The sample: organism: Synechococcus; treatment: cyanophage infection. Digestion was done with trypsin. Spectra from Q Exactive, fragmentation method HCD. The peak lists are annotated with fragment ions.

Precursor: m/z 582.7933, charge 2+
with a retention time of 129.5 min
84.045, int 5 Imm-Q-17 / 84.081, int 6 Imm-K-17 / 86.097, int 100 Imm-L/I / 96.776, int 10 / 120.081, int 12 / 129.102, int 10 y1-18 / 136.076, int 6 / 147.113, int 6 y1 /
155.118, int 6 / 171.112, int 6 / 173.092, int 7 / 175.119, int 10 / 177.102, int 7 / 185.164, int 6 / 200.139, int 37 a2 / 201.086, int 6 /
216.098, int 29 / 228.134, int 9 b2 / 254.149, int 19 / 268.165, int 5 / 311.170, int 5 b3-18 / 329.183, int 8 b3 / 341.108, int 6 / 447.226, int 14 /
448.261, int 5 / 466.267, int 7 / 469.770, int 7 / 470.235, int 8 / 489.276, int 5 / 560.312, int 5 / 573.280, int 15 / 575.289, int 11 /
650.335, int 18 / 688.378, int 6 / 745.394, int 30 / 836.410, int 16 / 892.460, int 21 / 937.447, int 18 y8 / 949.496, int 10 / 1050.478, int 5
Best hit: [+57.0215]-GITALQMDMK (35%) / TNLWSSELSK (10%)
Another sequence also explains some of the peaks.